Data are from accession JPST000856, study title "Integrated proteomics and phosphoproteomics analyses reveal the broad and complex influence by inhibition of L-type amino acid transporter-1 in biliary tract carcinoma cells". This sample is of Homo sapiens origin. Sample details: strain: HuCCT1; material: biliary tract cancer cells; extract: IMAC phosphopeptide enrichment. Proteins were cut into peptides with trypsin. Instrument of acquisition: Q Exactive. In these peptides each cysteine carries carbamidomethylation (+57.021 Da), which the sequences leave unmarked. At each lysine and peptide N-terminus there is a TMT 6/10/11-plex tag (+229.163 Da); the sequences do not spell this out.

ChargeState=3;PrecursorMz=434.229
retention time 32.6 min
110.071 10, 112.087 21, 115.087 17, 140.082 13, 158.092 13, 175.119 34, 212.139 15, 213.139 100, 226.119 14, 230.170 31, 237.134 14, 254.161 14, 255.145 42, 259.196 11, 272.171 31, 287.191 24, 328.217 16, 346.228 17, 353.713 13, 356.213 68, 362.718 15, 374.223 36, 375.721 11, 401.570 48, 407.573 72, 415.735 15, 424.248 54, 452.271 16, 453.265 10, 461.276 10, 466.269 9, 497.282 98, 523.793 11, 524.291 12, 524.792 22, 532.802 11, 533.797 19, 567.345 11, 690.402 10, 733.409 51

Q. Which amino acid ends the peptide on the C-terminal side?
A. R, arginine.

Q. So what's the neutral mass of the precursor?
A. 1299.665 Da [(m/z − 1.00728) × 3].

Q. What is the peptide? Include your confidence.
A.
  GS[Phospho]PPPPQRR (0.99)

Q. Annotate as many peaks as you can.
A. y1+ 175.119 | y6++ 375.721 | y7++ 424.248 | b1+ 287.191 | y1-NH3+ 158.092 | y6-NH3+ 733.409 | y7-NH3++ 415.735 | b2-H3PO4+ 356.213 | b3-H3PO4+ 453.265 | a1+ 259.196 | prec-H3PO4+++ 401.570 | immonium R-NH3 112.087 | cleaved tag 230.170

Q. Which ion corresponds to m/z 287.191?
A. The ion observed at m/z 287.191 is b1+. It represents the first residue (G), charge 1+.

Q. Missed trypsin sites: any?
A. 1, on the C-terminal side of R8.

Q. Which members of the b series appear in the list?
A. b1.

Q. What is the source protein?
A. Leucine-zipper-like transcriptional regulator 1 (LZTR1, Q8N653), residues 276 to 284.